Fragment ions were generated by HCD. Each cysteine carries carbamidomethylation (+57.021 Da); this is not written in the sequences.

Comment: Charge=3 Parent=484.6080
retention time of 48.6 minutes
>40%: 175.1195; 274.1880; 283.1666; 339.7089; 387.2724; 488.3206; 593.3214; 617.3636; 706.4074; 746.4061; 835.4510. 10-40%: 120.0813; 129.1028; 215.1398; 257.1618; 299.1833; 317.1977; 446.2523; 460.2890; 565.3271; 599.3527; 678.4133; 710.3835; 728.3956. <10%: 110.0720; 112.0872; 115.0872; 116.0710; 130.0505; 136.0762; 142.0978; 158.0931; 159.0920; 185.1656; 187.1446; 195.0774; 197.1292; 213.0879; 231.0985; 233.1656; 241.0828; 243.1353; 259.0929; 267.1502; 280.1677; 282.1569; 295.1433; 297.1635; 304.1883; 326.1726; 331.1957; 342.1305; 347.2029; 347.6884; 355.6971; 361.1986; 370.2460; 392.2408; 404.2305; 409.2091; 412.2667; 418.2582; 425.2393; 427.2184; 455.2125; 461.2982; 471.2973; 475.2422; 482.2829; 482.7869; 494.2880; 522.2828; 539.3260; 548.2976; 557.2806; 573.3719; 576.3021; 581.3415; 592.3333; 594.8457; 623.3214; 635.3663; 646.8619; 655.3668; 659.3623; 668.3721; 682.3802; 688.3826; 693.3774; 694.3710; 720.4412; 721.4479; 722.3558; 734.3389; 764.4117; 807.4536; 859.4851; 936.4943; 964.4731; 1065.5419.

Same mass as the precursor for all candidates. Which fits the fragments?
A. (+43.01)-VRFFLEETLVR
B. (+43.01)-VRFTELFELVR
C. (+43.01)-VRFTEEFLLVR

(A)
Matched b and y ions stand at 15 for A, 8 for B and 7 for C.

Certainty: secure
Interpreted peaks:
617.36	y5
593.32	b4
488.32	y4
746.41	y6
706.41	b5
175.12	y1
835.45	b6
274.19	y2
387.27	y3
565.33	a4
728.40	y6-H2O
120.08	Imm-F
678.41	a5
599.35	y5-H2O
215.14	internal TL
446.25	b3
299.18	b2
257.16	y2-NH3
267.15	internal FF-CO
807.45	a6
241.08	internal EE-H2O
243.14	internal LE
187.14	internal TL-CO
213.09	internal ET-H2O
859.49	y7
158.09	y1-NH3
259.09	internal EE
418.26	a3
297.16	b4++
295.14	internal FF
115.09	a1
231.10	internal ET
282.16	b2-NH3
655.37	y10++
370.25	y3-NH3
197.13	internal TL-H2O
646.86	y10-NH3++
112.09	Imm-R-NH3
1065.54	b8
471.30	y4-NH3